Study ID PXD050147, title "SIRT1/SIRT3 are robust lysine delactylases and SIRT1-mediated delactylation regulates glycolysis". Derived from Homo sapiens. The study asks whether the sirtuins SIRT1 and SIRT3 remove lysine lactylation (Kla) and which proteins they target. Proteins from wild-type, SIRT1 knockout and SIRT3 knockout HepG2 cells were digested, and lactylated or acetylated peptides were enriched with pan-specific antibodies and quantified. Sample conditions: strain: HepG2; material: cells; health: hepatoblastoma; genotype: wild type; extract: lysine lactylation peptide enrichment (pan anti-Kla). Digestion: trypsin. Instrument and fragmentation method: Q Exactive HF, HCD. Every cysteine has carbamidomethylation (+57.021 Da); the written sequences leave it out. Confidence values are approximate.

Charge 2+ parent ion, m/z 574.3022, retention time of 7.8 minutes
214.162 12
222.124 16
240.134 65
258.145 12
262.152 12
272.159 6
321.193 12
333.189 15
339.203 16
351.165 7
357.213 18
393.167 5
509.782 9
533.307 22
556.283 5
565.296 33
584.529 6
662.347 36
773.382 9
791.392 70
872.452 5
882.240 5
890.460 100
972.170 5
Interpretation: EKVEEK[Lactyl]ASR
Probability: 0.90
Alternative assignments: none in contention
Modified residues: lactylation on K6
Formula: C47H82N14O19
Theoretical neutral mass: 1146.5881 Da
Precursor error: +1.6 ppm
Cleavages seen: 7 of 8
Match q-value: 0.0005
Protein: Parathymosin (PTMS, P20962)
Species: Homo sapiens
Stretches of unproven order: S8-R9
Marked peaks:
m/z 240.134: b2-H2O
m/z 258.145: b2
m/z 262.152: y2
m/z 272.159: int(K[Lactyl]A)
m/z 333.189: y3
m/z 339.203: b3-H2O
m/z 357.213: b3
m/z 509.782: y8++
m/z 533.307: y4
m/z 565.296: prec-H2O++
m/z 662.347: y5
m/z 773.382: y6-H2O
m/z 791.392: y6
m/z 872.452: y7-H2O
m/z 890.460: y7